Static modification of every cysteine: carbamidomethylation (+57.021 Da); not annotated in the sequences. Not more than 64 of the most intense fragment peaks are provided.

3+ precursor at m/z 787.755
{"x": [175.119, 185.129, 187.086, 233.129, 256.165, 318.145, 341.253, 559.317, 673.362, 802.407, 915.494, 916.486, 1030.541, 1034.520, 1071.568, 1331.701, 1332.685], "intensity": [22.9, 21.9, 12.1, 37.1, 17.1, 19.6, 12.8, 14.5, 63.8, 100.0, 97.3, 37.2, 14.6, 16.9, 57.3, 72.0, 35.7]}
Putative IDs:
  LAAIGFTQVEPYGVLENAEALR 0.90
Modifications: none | Elemental formula: C107H169N27O33 | Calculated mass: 2360.2376 Da | Cleavages seen: 9 of 21 | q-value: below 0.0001 | Organism: Amycolatopsis mediterranei | Neutral mass: 2360.243 Da | Residues the ladder does not order: L1-A2, I4-E10, P11-Y12, G13-V14, A18-L21
What each peak is:
175.119	y1+
185.129	b2+
256.165	b3+
318.145	int PYG
559.317	y5+
673.362	y6+
802.407	y7+
915.494	y8+
1030.541	b10+
1071.568	y10+
1331.701	y12+

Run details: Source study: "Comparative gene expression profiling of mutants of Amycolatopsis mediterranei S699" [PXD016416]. Taxonomy: Amycolatopsis mediterranei S699. The sample: material: cells. The enzyme used for digestion was trypsin. Run on Q Exactive.